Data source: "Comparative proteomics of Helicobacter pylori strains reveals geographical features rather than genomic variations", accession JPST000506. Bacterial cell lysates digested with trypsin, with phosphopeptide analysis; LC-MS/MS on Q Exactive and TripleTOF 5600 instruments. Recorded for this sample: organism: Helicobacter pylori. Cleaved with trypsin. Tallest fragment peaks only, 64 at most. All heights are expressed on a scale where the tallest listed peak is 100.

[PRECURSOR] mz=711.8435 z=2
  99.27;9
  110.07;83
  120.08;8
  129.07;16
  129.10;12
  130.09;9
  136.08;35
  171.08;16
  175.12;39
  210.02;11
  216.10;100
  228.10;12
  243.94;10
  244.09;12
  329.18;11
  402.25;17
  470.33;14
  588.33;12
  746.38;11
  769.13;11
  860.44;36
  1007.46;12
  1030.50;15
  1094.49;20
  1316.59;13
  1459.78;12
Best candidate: TNLSM[Oxidation]NGTWQVR 99%
Calculated monoisotopic mass: 1421.6721 Da
Mass error: +0.2 ppm
Explained intensity: 49%
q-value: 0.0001
Order taken from the database: T1-N2, G7-T8, Q10-V11
Peak annotations: 175.12 -> y(1), 216.10 -> b(2), 329.18 -> b(3), 402.25 -> y(3), 588.33 -> y(4), 746.38 -> y(6), 860.44 -> y(7), 1007.46 -> y(8), 1030.50 -> y(9)-CH4SO, 1094.49 -> y(9)